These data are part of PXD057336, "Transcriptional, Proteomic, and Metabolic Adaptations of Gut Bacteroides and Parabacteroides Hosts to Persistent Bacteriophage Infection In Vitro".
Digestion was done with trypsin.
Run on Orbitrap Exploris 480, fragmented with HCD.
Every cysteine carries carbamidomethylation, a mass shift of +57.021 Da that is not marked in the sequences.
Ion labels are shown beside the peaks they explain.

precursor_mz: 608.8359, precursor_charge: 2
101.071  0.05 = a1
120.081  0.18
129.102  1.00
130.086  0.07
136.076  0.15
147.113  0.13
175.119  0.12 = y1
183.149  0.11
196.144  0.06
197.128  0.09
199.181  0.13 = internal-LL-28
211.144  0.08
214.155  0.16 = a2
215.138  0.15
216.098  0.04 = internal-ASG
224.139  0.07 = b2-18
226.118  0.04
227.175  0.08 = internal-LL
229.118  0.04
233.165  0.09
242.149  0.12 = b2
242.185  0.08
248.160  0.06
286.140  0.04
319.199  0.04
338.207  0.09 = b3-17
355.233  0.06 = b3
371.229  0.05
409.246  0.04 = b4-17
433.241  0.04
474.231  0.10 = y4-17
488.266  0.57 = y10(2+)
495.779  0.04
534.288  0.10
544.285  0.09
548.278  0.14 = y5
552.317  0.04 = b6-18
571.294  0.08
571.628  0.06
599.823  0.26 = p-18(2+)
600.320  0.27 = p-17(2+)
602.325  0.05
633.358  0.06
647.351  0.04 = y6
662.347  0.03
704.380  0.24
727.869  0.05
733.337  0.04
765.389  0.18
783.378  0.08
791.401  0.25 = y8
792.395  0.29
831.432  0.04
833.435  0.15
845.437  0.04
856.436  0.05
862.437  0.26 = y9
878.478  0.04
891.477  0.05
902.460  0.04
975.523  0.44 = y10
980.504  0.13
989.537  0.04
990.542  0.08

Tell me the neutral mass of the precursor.
Evaluating 2 × (m/z − 1.00728) gives 1215.657 Da.

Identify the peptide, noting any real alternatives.
QLLASGVGQTSR 0.99
Likely also present: LKEMTNKFEAVTNATK, 3+, precursor 608.99. Ions: 147.113 (y1), 242.185 (b2), 248.160 (y2), 319.199 (y3), 371.229 (b3), 433.241 (y4), 534.288 (y5), 633.358 (y6), 833.435 (y8), 980.504 (y9)